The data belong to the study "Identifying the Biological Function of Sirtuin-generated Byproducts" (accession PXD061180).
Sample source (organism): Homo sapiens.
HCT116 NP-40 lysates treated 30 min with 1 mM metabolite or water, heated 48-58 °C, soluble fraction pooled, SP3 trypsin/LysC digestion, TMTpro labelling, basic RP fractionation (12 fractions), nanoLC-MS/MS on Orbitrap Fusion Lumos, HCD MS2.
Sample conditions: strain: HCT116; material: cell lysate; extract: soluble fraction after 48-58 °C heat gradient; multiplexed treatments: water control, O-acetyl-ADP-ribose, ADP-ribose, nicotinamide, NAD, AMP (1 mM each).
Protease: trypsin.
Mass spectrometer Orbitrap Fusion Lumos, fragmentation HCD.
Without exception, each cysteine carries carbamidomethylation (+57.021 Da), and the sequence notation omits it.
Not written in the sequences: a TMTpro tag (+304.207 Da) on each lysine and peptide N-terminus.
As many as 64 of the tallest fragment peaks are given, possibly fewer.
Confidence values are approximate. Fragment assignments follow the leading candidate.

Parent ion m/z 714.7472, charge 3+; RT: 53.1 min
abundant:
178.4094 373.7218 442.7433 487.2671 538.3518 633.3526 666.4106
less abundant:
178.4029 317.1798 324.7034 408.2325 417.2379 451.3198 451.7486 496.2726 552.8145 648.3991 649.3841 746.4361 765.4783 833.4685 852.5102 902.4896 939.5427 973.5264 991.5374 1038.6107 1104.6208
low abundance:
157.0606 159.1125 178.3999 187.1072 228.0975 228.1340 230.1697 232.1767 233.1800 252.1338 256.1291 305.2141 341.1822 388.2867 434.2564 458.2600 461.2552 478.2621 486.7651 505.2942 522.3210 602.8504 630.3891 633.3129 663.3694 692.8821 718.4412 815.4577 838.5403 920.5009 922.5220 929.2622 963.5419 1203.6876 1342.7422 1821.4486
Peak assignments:
mz,ion
451.3198,y1 +K
538.3518,y2 +S
666.4106,y3 +Q
765.4783,y4 +V
852.5102,y5 +S
939.5427,y6 +S
1038.6107,y7 +V
434.2564,b1 +E
505.2942,b2 +A
633.3526,b3 +Q
746.4361,b4 +I
833.4685,b5 +S
920.5009,b6 +S
991.5374,b7 +A
1104.6208,b8 +I
1203.6876,b9 +V
648.3991,y3-H2O
649.3841,y3-NH3
324.7034,y3-H2O 2+
922.5220,y6-NH3
815.4577,b5-H2O
902.4896,b6-H2O
973.5264,b7-H2O
718.4412,a4
963.5419,a7
159.1125,int(VS-CO)
187.1072,int(VS)
228.1340,int(VQ)
305.2141,cleaved tag
Potential peptides: {"EAQISSAIVSSVQSK": "99%"}
Modified residues: only the fixed ones
Mass error: +0.4 ppm
Intensity explained: 47%
Bonds covered: 14 of 14
From protein: Splicing factor, suppressor of white-apricot homolog (SFSWAP, Q12872)
Protein positions: 913-927
Protein's organism: Homo sapiens
Order not shown by the fragments: none